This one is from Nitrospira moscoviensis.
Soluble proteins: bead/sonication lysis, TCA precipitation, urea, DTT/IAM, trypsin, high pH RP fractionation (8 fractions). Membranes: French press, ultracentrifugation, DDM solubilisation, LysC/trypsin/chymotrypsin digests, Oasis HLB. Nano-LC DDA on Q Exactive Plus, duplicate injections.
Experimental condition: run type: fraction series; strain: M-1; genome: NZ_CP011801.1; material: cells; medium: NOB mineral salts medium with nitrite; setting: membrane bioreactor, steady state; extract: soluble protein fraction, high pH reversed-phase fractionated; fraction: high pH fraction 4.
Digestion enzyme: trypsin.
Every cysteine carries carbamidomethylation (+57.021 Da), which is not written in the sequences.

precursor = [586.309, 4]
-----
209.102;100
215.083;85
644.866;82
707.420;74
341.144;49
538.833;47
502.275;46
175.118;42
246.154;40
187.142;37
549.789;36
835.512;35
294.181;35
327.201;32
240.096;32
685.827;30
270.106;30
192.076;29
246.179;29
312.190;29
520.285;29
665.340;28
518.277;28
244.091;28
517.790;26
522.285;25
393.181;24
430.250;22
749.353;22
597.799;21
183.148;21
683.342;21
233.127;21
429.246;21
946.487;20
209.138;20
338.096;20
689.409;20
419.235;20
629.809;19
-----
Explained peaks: y2+ +VK = 246.179, y6+ = 707.420, y7+ +K = 835.512, y10++ +GAI = 538.833, y12++ +PD = 644.866, y12+++ = 430.250, b2+ +AH = 209.102, b4+ +PL = 419.235, b5+ +T = 520.285, b6+ +Y = 683.342, b5-H2O+ = 502.275, b6-H2O+ = 665.340, DGA internal = 244.091, PDG internal = 270.106, PLT-H2O internal = 294.181, PLT internal = 312.190, QDP internal = 341.144
What it could be:
1. AHPLTYQQDPDGAIKPQHVVK 0.90
Elemental formula: C105H164N30O31 | Share of listed intensity explained: 51% | Protein: Acetolactate synthase (ilvI, A0A0K2G8J7) | Neutral mass: 2341.207 Da